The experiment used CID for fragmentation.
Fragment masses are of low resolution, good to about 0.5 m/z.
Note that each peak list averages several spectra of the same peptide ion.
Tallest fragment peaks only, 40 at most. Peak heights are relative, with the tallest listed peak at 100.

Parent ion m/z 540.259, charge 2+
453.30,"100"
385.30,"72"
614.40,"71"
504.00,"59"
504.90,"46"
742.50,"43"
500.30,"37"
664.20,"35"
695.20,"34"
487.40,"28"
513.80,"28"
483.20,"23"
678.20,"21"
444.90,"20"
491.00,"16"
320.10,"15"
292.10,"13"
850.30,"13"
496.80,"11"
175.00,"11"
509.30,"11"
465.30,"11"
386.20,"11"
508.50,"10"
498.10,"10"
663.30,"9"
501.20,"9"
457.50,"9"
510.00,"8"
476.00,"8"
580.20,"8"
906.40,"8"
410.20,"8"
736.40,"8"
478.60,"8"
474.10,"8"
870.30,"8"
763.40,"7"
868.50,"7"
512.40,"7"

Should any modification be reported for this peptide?
Negative.

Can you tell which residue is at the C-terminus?
Arginine (R)

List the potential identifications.
* SSYQNDPLR | firm

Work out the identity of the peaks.
385.30 y3; 500.30 y4; 614.40 y5; 742.50 y6; 453.30 y7 2+; 496.80 y8 2+; 580.20 b5; 695.20 b6; 483.20 y4-NH3; 320.10 b3-H2O; 678.20 b6-NH3; 175.00 b2 or y1; 386.20 y3 iso1; 501.20 y4 iso1

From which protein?
Serine palmitoyltransferase 1 (lcb1, O59682), residues 41 to 49.

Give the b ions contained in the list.
b5 and b6.

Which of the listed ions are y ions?
y3, y4, y5, y6, y7 and y8.

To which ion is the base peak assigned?
What appears at m/z 453.30 is y7 2+, namely the last 7 residues (YQNDPLR), charge 2+.